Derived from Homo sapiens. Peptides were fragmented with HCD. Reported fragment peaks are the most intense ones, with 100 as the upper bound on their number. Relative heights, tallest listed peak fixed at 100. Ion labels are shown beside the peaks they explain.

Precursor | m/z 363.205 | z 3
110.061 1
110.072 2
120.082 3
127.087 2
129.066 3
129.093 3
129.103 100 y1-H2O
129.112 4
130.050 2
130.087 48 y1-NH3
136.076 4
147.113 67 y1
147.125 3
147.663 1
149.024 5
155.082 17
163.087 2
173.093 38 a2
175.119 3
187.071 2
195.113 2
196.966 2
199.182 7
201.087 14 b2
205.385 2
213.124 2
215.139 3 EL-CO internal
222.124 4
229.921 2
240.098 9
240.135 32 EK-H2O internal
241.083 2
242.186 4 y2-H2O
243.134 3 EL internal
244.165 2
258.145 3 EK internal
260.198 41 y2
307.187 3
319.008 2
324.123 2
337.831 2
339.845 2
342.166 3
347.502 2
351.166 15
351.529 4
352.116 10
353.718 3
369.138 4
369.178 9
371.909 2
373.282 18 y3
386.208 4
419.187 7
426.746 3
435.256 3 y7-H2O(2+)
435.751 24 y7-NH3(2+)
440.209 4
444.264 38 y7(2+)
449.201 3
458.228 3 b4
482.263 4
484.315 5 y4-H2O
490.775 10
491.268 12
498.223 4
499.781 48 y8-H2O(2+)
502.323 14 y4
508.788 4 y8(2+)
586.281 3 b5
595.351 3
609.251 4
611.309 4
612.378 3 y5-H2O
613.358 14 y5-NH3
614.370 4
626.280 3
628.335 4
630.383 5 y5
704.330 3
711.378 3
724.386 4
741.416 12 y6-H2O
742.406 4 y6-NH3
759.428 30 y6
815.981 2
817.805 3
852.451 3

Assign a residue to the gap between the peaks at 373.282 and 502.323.
The gap is 129.041, which matches glutamate (E), residue mass 129.043.

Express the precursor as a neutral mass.
The value is 1086.593 Da, the product of (m/z − 1.00728) and 3.

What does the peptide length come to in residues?
A total of 9 residues.

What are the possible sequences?
AEKEQELLK - confident

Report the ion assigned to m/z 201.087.
What appears at m/z 201.087 is b2, namely the first 2 residues (AE), charge 1+.

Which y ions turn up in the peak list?
y1, y2, y3, y4, y5, y6, y7 and y8.

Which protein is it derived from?
Guanylate-binding protein 6 (GBP6, Q6ZN66), residues 498 to 506.